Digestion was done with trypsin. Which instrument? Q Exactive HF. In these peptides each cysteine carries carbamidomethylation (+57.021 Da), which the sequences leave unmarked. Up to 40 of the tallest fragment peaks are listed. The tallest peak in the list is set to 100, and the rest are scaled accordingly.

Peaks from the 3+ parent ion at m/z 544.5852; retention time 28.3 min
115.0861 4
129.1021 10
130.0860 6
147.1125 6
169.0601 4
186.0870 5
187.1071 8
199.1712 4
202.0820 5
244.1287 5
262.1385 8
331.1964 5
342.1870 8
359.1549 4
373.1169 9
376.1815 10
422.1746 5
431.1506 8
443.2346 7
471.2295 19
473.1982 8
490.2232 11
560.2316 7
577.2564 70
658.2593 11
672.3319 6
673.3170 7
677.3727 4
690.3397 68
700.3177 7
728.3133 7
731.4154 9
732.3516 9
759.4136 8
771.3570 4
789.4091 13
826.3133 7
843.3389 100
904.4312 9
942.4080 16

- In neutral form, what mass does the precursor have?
  1630.734 Da, obtained as 3 × (m/z − 1.00728).

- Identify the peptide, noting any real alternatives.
  GQREPCDVLSNNDK (99%)

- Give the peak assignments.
  843.3389: b7, 577.2564: y5, 690.3397: y6, 471.2295: b4, 942.4080: b8, 789.4091: y7, 490.2232: y4, 129.1021: y1-H2O, 376.1815: y3, 373.1169: PCD internal, 904.4312: y8, 342.1870: b3, 262.1385: y2, 431.1506: SNND internal, 473.1982: y4-NH3, 700.3177: a6, 443.2346: a4, 560.2316: y5-NH3, 728.3133: b6, 673.3170: y6-NH3, 826.3133: b7-NH3, 147.1125: y1, 672.3319: y6-H2O, 130.0860: y1-NH3, 244.1287: y2-H2O, 202.0820: SN internal, 186.0870: b2, 422.1746: b7++, 169.0601: b2-NH3, 359.1549: y3-NH3

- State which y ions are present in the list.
  y1, y2, y3, y4, y5, y6, y7 and y8.

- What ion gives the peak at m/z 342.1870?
  m/z 342.1870 is identified as b3, representing the first 3 residues (GQR), charge 1+.

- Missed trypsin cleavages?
  The sequence shows 1: after R3.

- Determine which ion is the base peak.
  m/z 843.3389 is labelled b7, which refers to the first 7 residues (GQREPCD), charge 1+.